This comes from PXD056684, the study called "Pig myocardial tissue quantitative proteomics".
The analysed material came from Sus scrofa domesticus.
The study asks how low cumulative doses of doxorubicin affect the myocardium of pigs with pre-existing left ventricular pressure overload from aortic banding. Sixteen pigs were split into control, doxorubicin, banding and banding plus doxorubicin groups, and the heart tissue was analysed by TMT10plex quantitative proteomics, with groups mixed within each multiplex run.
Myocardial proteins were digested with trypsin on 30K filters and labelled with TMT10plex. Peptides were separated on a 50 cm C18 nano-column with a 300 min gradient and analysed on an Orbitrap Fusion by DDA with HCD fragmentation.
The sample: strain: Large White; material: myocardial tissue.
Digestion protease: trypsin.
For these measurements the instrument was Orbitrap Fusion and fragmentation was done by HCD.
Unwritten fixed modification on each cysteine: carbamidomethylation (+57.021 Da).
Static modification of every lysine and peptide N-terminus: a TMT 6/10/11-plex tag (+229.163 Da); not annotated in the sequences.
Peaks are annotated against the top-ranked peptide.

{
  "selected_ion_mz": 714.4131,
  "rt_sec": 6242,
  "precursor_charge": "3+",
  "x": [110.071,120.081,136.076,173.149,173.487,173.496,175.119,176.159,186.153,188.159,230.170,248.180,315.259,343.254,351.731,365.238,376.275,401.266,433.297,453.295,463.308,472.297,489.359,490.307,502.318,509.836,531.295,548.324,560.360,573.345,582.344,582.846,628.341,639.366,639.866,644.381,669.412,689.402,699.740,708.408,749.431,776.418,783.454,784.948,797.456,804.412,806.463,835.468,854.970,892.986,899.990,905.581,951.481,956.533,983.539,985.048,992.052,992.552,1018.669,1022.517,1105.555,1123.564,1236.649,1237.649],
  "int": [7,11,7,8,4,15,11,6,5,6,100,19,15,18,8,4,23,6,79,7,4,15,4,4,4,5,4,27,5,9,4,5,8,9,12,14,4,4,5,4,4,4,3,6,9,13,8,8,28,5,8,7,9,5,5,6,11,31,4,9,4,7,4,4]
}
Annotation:
376.275  y(1)
433.297  y(2)
548.324  y(3)
905.581  y(4)
453.295  y(4)(2+)
1018.669  y(5)
509.836  y(5)(2+)
560.360  y(6)(2+)
669.412  y(8)(2+)
749.431  y(9)(2+)
784.948  y(10)(2+)
835.468  y(11)(2+)
899.990  y(12)(2+)
343.254  b(1)
472.297  b(2)
573.345  b(3)
644.381  b(4)
804.412  b(5)
951.481  b(6)
1022.517  b(7)
1123.564  b(8)
1236.649  b(9)
797.456  b(10)(2+)
854.970  b(11)(2+)
531.295  y(3)-NH3
1105.555  b(8)-H2O
315.259  a(1)
776.418  a(5)
708.408  parent-H2O(3+)
120.081  imm(F)
230.170  cleaved tag
1237.649  b(9) M+1
Sequence: IETACFATIKDGK (confidence 99%)
Chemical formula: C87[13C]12H164N19[15N]3O27S; Calculated monoisotopic mass: 2140.2171 Da; Mass error: +0.2 ppm; Share of listed intensity explained: 66%